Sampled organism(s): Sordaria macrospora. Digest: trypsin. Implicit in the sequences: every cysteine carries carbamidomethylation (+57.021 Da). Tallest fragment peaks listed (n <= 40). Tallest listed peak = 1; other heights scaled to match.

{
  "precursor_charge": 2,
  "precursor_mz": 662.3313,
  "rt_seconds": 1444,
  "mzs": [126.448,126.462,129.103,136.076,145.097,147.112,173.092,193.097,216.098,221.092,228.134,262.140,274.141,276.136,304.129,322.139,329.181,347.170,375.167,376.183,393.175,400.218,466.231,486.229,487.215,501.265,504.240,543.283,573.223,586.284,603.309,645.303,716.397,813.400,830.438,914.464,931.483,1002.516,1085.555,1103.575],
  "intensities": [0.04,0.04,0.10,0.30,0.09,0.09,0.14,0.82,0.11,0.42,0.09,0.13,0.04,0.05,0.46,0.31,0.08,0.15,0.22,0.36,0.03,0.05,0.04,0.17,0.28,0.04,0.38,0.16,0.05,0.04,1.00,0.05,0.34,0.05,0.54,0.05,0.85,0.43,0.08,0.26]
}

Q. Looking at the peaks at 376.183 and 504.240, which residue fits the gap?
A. A gap of 128.057 fits glutamine (Q), residue mass 128.059.

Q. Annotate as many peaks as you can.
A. 147.112 (y1); 262.140 (y2); 376.183 (y3); 504.240 (y4); 603.309 (y5); 716.397 (y6); 830.438 (y7); 931.483 (y8); 1002.516 (y9); 1103.575 (y10); 221.092 (b2); 322.139 (b3); 393.175 (b4); 129.103 (y1-18); 486.229 (y4-18); 487.215 (y4-17); 586.284 (y5-17); 813.400 (y7-17); 914.464 (y8-17); 1085.555 (y10-18); 543.283 (y10-18^2+); 304.129 (b3-18); 375.167 (b4-18); 193.097 (a2); 145.097 (int TA-28); 173.092 (int TA); 216.098 (int TN); 228.134 (int NI); 274.141 (int TAT); 329.181 (int TNI); 400.218 (int ATNI); 136.076 (Y immonium)

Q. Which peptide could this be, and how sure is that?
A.
  GYTATNIVQNDK (99%)

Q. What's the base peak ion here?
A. The peak at m/z 603.309 is assigned to y5, which represents the last 5 residues (VQNDK), charge 1+.

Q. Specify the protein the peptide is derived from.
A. FAD-binding domain-containing protein (SMACR_02762, A0A8S8ZFP4), residues 128 to 139.